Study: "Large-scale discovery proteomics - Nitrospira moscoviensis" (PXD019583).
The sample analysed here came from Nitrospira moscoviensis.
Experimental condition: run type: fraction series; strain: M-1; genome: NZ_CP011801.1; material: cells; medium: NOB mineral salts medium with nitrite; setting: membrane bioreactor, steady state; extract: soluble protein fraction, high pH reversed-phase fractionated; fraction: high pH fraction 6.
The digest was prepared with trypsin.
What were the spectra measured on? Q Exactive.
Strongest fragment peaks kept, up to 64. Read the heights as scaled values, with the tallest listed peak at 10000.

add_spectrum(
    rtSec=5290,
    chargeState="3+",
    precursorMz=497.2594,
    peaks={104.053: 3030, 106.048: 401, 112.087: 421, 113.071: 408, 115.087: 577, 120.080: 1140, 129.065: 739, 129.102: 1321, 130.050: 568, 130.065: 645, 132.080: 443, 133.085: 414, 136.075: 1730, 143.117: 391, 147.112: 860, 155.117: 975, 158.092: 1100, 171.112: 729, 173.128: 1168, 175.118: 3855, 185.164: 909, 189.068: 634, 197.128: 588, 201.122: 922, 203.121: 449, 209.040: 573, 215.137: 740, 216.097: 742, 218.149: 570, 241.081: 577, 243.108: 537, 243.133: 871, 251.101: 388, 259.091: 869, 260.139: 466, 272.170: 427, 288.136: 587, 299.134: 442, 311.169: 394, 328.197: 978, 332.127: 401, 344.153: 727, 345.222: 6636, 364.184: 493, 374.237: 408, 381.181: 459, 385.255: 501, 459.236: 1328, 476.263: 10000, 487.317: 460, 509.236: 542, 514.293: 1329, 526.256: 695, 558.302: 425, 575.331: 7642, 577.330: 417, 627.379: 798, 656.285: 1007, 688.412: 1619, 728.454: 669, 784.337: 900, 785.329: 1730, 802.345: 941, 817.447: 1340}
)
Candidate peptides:
* AGNTSLEEIVMGLR (confidence 99%)
PTMs: none
Calculated monoisotopic mass: 1488.7606 Da
Mass error: -2.9 ppm
Explained intensity: 72%
Bond coverage: 9 of 13
Protein: 2-isopropylmalate synthase (leuA, A0A0K2G8K3)
Position in protein: 236-249
Protein's organism: Nitrospira moscoviensis
Observed mass: 1488.756 Da
Annotated peaks: {"104.053": "immonium M", "112.087": "immonium R-NH3", "129.065": "b2+", "143.117": "int(GL-CO)", "158.092": "y1-NH3+", "171.112": "int(GL)", "173.128": "int(SL-CO)", "175.118": "y1+", "189.068": "int(MG)", "201.122": "int(SL)", "215.137": "int(LE-CO)", "216.097": "int(NT)", "241.081": "int(EE-H2O)", "243.108": "b3+", "243.133": "int(LE)", "259.091": "int(EE)", "288.136": "int(VMG)", "328.197": "y3-NH3+", "344.153": "b4+", "345.222": "y3+", "459.236": "y4-NH3+", "476.263": "y4+", "526.256": "b6-H2O+", "558.302": "y5-NH3+", "575.331": "y5+", "656.285": "b7-NH3+", "688.412": "y6+", "784.337": "b8-H2O+", "785.329": "b8-NH3+", "802.345": "b8+", "817.447": "y7+"}